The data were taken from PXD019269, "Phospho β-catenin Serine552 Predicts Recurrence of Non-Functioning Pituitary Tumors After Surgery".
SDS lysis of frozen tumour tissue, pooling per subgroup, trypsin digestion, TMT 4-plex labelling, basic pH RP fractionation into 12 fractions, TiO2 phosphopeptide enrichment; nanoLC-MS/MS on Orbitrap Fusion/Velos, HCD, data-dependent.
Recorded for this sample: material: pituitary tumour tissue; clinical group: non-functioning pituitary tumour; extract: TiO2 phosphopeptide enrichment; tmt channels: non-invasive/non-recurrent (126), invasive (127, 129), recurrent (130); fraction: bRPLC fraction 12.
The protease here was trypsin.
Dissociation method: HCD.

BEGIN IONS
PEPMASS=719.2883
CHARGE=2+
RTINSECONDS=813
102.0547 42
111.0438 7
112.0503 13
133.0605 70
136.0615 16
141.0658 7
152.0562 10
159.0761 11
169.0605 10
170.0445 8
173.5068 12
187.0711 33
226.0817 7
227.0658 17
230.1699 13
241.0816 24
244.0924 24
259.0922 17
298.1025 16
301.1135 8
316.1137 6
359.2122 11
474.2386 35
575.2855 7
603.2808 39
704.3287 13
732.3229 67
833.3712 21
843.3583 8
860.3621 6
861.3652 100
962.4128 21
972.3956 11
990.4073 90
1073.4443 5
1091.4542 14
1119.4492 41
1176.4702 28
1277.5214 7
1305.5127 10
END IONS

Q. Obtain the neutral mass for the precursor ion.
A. 1436.562 Da = 2 × (m/z − 1.00728).

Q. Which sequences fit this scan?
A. [+229.1629]-EDEEEEEGEN
Confidence in the match: firm

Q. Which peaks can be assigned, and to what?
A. 102.0547 -> E immonium, 133.0605 -> y1, 159.0761 -> int. EG-CO, 169.0605 -> int. EG-H2O, 187.0711 -> int. EG, 230.1699 -> whole tag, 241.0816 -> int. EE-H2O, 244.0924 -> y2-H2O, 259.0922 -> int. EE, 298.1025 -> int. EEG-H2O, 301.1135 -> y3-H2O, 316.1137 -> int. EEG, 359.2122 -> b1, 474.2386 -> b2, 575.2855 -> a3, 603.2808 -> b3, 704.3287 -> a4, 732.3229 -> b4, 833.3712 -> a5, 843.3583 -> b5-H2O, 861.3652 -> b5, 962.4128 -> a6, 972.3956 -> b6-H2O, 990.4073 -> b6, 1091.4542 -> a7, 1119.4492 -> b7, 1176.4702 -> b8, 1277.5214 -> a9, 1305.5127 -> b9

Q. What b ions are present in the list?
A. b1, b2, b3, b4, b5, b6, b7, b8 and b9.

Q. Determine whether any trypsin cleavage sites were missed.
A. The peptide contains none.

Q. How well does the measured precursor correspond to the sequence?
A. The error is -0.7 ppm relative to the theoretical m/z of 719.2888.